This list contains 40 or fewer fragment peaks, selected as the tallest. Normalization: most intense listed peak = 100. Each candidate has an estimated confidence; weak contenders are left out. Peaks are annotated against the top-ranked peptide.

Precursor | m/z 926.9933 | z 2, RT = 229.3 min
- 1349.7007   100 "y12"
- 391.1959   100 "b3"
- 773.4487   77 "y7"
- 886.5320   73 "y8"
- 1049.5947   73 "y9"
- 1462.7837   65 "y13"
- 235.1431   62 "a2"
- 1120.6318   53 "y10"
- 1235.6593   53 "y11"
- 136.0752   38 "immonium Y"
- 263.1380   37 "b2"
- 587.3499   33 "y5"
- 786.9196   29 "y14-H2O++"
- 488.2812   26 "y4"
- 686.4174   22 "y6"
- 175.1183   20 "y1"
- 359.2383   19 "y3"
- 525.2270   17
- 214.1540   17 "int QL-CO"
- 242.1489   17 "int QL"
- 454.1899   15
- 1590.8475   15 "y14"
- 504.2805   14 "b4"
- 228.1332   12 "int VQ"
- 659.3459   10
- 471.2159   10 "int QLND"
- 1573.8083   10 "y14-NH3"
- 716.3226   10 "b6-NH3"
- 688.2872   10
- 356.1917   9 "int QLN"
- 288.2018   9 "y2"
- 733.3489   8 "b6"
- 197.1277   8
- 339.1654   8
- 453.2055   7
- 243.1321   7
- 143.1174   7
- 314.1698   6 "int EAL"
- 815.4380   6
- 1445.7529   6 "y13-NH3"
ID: YVQLNDAYLSVVEALR (99%)
PTMs: none | Molecular formula: C84H133N21O26 | Calculated monoisotopic mass: 1851.9731 Da | Precursor error: -0.5 ppm | Share of listed intensity explained: 92% | Bond coverage: 14 of 15 | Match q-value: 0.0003 | Neutral mass: 1851.972 Da | Order not shown by the fragments: Y1-V2

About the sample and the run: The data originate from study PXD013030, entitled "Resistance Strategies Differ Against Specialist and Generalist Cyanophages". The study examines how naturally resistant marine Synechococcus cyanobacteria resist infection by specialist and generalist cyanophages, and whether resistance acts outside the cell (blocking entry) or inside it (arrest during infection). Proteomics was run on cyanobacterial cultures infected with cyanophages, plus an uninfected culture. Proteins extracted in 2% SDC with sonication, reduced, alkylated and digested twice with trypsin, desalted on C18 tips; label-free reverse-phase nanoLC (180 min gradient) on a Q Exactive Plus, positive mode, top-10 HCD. Sample details: organism: Synechococcus; treatment: cyanophage infection. Protease for the digest: trypsin. For these spectra the fragmentation method was HCD.